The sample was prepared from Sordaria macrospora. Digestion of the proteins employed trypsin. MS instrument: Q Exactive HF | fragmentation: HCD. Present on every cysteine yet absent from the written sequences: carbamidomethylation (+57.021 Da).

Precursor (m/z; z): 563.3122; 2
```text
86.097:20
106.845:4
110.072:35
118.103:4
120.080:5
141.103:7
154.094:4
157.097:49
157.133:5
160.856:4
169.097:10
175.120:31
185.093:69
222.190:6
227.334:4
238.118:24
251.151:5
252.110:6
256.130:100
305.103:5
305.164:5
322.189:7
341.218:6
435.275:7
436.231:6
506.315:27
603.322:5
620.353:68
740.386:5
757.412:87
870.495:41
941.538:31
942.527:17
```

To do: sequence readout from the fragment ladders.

Charge 2+ and m/z 563.3122 put the neutral mass of the precursor at 1124.610 Da.

We read the y series from the C-terminus, starting from water plus a proton (19.018):
y1 175.120: +156.102 = R
y2 322.189: +147.069 = F
y3 435.275: +113.086 = L/I
y4 506.315: +71.040 = A
y5 620.353: +114.038 = N
y6 757.412: +137.059 = H
y7 870.495: +113.083 = L/I
y8 941.538: +71.043 = A
Intact peptide (MH+) less the final y ion: 184.08 = a gap consistent with P + S

Beginning at a proton (1.007), read the b ions from the N-terminus:
b2 185.093: +184.086 = a gap consistent with P + S
b3 256.130: +71.037 = A

The steps fix [184.086 Da]ALHNALFR, where a mass stands for residues that they leave open. L is written for L/I.

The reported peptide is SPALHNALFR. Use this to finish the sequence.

184.086 = SP (calculated 184.085)
Its calculated mass is 1124.609 Da, and the precursor gives 1124.610.

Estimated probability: 99%
Peaks accounted for: 86.097 imm L/I, 110.072 imm H, 120.080 imm F, 141.103 internal PA-28, 157.097 a2, 169.097 internal PA, 175.120 y1, 185.093 b2, 238.118 b3-18, 251.151 internal LH, 252.110 internal HN, 256.130 b3, 305.164 y2-17, 322.189 y2, 435.275 y3, 436.231 internal ALHN, 506.315 y4, 603.322 y5-17, 620.353 y5, 740.386 y6-17, 757.412 y6, 870.495 y7, 941.538 y8